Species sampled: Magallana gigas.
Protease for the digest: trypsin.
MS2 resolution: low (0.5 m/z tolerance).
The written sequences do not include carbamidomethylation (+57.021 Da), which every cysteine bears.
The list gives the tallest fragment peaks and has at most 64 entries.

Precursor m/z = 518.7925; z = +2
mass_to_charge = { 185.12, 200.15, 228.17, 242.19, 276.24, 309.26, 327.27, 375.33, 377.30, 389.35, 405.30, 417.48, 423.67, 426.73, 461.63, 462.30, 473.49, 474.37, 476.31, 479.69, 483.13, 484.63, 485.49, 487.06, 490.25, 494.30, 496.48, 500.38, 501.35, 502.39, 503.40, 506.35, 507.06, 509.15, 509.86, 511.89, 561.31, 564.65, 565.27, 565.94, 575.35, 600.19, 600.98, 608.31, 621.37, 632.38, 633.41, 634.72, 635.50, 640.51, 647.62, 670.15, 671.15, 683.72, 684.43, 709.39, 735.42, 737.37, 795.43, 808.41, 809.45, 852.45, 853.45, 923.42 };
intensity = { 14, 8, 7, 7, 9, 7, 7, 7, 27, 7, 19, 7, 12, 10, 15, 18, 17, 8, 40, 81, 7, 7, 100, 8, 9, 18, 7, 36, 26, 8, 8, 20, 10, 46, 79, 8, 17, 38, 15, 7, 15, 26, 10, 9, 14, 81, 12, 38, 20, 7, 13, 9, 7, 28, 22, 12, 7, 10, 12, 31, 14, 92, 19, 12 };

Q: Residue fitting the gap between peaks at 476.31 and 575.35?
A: The spacing comes out at 99.04. That corresponds to valine (V), residue mass 99.07.

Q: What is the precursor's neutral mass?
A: 1035.570 Da = 2 × (m/z − 1.00728).

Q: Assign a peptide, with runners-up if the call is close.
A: IAGYGVTVTR
P(correct): 0.99
Other contenders: none

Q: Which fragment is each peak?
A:
* 276.24 = y(2)
* 375.33 = y(3)
* 476.31 = y(4)
* 575.35 = y(5)
* 632.38 = y(6)
* 795.43 = y(7)
* 852.45 = y(8)
* 426.73 = y(8)^2
* 923.42 = y(9)
* 185.12 = b(2)
* 242.19 = b(3)
* 405.30 = b(4)
* 462.30 = b(5)
* 561.31 = b(6)
* 389.35 = y(7)-18^2
* 377.30 = a(4)
* 509.86 = precursor-18^2
* 633.41 = y(6) 13C
* 853.45 = y(8) 13C

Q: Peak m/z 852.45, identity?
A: m/z 852.45, ion y(8), the last 8 residues (GYGVTVTR), charge 1+.